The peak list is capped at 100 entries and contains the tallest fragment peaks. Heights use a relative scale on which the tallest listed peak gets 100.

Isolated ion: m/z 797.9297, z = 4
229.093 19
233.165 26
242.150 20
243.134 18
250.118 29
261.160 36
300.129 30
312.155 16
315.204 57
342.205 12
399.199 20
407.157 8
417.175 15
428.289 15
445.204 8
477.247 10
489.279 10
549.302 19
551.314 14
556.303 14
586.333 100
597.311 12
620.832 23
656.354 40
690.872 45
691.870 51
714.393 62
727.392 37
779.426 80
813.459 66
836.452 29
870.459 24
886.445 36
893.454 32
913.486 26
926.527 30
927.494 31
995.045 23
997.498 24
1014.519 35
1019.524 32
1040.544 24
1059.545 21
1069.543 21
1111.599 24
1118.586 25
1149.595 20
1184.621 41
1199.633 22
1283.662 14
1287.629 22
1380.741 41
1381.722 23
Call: NNAVATKEVLAEAAAILEPVGLQEEAELPAK
Reliability: 99%
Alternatives: -
PTMs: none
Chemical formula: C140H234N36O48
Monoisotopic mass: 3187.6976 Da
Mass error: -2.5 ppm
Bond coverage: 15 of 30
Protein match: Outer kinetochore KNL1 complex subunit ZWINT (Zwint, Q9CQU5)
Organism: Mus musculus
Order taken from the database: A5-V9, L10-A11, I16-E18, P19-V20, G21-L22, E24-E27, P29-K31
Labelled peaks: b2 at 229.09 | internal AVA at 242.15 | b3 at 300.13 | y3 at 315.20 | internal EVL at 342.21 | b4 at 399.20 | y4 at 428.29 | b11++ at 556.30 | b12++ at 620.83 | b13++ at 656.35 | y13++ at 690.87 | b14++ at 691.87 | b15++ at 727.39 | y8 at 886.45 | b9 at 927.49 | y9-NH3 at 997.50 | y9 at 1014.52 | b11 at 1111.60 | y11 at 1184.62 | y13 at 1380.74

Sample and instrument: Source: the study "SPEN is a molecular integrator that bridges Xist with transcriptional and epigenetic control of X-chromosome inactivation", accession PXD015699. The sample was obtained from Mus musculus. Experimental condition: material: nuclear extract; extract: GFP-trap immunoprecipitate. Protease used: trypsin. For these measurements the instrument was Q Exactive HF-X and fragmentation was done by HCD.